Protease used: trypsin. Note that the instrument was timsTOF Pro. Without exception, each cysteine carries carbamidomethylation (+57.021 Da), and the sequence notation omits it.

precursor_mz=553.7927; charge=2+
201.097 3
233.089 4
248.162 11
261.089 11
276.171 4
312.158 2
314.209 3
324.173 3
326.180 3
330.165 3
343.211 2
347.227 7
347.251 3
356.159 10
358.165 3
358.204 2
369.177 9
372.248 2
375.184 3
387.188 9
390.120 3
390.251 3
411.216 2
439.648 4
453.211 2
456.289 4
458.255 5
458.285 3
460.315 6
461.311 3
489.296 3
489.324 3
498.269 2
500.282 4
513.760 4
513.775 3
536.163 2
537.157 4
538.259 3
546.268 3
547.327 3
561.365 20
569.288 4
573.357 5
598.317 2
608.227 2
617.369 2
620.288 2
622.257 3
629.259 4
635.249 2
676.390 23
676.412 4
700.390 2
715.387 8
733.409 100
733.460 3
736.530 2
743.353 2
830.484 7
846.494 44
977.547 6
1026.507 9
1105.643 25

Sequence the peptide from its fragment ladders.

Precursor neutral mass is 1105.571 Da (m/z 553.7927, charge state 2+).

With water plus a proton (19.018) as the starting point, the y ladder from the C-terminus reads:
y2 248.162: +229.144 = a gap (could be K + T, in either order)
y3 347.227: +99.065 = V
y4 460.315: +113.088 = L/I
y5 561.365: +101.050 = T
y6 676.390: +115.025 = a mass that would fit D
y7 733.409: +57.019 = G
y8 846.494: +113.085 = L/I
y9 977.547: +131.053 = M
Last y ion to whole peptide (MH+): 129.03 = E

So far the sequence reads EMLG[115.025]TLV[229.144], with masses in place of the unread parts. Mass does not tell L from I, so L stands for either.

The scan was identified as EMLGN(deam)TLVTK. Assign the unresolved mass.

- N(deam): calculated 115.027, observed 115.025
- TK: calculated 229.143, observed 229.144
Calculated mass 1105.569 Da; observed 1105.571 Da.

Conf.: 0.99
Fragment matches:
- y2, 248.16
- b2, 261.09
- int N(deam)TL-H2O, 312.16
- int TLV, 314.21
- int N(deam)TL, 330.17
- y3, 347.23
- b3-H2O, 356.16
- y7-H2O++, 358.20
- int LGN(deam)T, 387.19
- y4, 460.32
- y5, 561.37
- b6-H2O, 629.26
- y6, 676.39
- y7-H2O, 715.39
- y7, 733.41
- y8, 846.49
- y9, 977.55